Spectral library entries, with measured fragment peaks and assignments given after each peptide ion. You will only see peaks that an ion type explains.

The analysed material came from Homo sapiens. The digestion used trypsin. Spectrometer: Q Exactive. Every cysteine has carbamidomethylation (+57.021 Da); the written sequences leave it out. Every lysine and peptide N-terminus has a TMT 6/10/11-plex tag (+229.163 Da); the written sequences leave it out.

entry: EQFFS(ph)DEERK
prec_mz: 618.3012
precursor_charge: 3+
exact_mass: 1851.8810
mz: [120.0806, 230.1697, 266.6913, 331.2136, 359.2116, 376.2746, 386.7286, 395.7337, 459.2758, 487.2703, 515.3487, 585.6405, 606.3432, 634.3375, 698.8569, 965.4524, 1121.5813]
rel: [46, 100, 14, 40, 24, 41, 6, 32, 7, 41, 10, 42, 13, 28, 6, 21, 6]
ann: ["Imm-F", "whole tag", "y2^2+", "y3^2+", "b1", "y1", "y4-H2O^2+", "y4^2+", "a2", "b2", "y2-NH3", "precursor-H3PO4^3+", "a3", "b3", "y9-H3PO4^2+", "b6-H3PO4", "y7-H3PO4"]
Posterior probability: 99%

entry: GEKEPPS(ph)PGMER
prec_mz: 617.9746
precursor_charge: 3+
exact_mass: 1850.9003
mz: [112.0864, 158.0922, 175.1185, 230.1694, 387.2488, 416.2329, 451.7694, 500.2953, 583.3329, 585.3160, 589.2740, 658.2952, 660.3704, 755.3488, 852.3975, 902.5320]
rel: [15, 20, 71, 100, 14, 19, 80, 52, 35, 51, 86, 15, 18, 16, 24, 17]
ann: ["Imm-R-NH3", "y1-NH3", "y1", "whole tag", "b3^2+", "b2", "b4^2+", "b5^2+", "b7-H3PO4^2+", "precursor-H3PO4^3+", "y5", "y6-H3PO4", "b9-H3PO4^2+", "y7-H3PO4", "y8-H3PO4", "b4"]
Posterior probability: 99%

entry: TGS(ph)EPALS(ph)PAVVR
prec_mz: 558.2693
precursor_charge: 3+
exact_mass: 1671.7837
mz: [141.1019, 158.0921, 169.0970, 175.1187, 230.1695, 257.1602, 268.1650, 271.1761, 274.1870, 331.2169, 373.2549, 388.2382, 444.2919, 457.2597, 541.3443, 586.3021, 610.3657, 683.3573, 684.2801, 723.4489, 754.3924, 794.4849, 891.5435]
rel: [11, 6, 13, 25, 15, 8, 7, 4, 8, 9, 12, 11, 24, 31, 36, 100, 20, 7, 6, 40, 20, 22, 5]
ann: ["internal-PA-CO", "y1-NH3", "internal-PA", "y1", "whole tag", "y2-NH3", "internal-PAV", "y5^2+", "y2", "b1", "y3", "b2", "y4", "b3-H3PO4", "y5", "b4-H3PO4", "y6-H3PO4", "b5-H3PO4", "b4", "y7-H3PO4", "b6-H3PO4", "y8-H3PO4", "y9-H3PO4"]
Posterior probability: 99%

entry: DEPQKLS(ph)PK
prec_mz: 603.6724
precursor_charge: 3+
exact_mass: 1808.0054
mz: [230.1696, 317.2014, 345.1964, 376.2746, 446.2439, 473.3274, 474.2389, 528.8113, 542.3489, 571.0176]
rel: [100, 7, 14, 39, 10, 95, 14, 13, 6, 13]
ann: ["whole tag", "a1", "b1", "y1", "a2", "y2", "b2", "b5^2+", "y3-H3PO4", "precursor-H3PO4^3+"]
Posterior probability: 90%